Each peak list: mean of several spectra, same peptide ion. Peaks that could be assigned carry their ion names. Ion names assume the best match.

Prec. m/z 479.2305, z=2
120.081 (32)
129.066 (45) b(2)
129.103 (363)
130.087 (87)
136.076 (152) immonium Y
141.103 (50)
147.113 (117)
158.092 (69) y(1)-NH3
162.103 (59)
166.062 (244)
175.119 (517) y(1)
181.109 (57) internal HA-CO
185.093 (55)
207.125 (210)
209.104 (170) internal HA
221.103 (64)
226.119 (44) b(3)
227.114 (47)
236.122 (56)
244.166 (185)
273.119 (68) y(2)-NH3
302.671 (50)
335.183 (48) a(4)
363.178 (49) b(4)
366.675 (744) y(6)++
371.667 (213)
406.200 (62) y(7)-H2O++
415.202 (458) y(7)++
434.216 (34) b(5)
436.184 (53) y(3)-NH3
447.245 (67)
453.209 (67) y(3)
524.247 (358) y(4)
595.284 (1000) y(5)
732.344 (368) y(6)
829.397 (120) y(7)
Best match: GAPHAAYDR, probability 99%
Mods: none
Formula: C41H60N14O13
Calculated mass: 956.4464 Da
Matched intensity: 70%
Backbone bonds with an ion: 6 of 8

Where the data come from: The biological material was derived from Escherichia coli. The technique used to fragment the peptides was HCD.